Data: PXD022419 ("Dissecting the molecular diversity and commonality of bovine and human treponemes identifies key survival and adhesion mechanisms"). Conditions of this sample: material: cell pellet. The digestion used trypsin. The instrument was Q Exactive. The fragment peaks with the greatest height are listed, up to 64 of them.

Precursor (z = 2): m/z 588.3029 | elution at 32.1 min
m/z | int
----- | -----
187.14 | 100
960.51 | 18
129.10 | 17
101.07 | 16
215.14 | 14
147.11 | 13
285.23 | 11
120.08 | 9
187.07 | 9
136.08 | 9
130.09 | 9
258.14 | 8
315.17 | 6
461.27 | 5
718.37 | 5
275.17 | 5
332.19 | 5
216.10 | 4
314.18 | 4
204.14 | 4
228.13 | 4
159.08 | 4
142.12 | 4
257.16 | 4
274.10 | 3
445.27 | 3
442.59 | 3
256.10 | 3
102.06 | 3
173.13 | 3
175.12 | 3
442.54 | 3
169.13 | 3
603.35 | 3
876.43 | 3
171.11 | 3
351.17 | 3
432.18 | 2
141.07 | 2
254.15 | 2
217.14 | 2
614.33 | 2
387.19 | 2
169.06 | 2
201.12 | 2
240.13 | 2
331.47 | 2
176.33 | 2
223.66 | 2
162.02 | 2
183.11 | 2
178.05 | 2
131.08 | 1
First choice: EGLSADSAIQGK - 99%
PTMs: none
Formula: C48H82N14O20
Theoretical neutral mass: 1174.5830 Da
Protein match: FecR domain-containing protein (FUT82_09700, A0A0B7GVK9)
Location: 289-300
Observed mass: 1174.591 Da
Order not fixed by the main ion series: E1-G2, S7-A8
Peaks accounted for: 129.10 (y1-H2O) | 101.07 (Q immonium) | 147.11 (y1) | 187.07 (b2) | 130.09 (y1-NH3) | 315.17 (y3-NH3) | 718.37 (y7) | 332.19 (y3) | 314.18 (y3-H2O) | 204.14 (y2) | 159.08 (a2) | 445.27 (y4) | 102.06 (a1) | 603.35 (y6) | 876.43 (y9) | 387.19 (b4) | 169.06 (b2-H2O)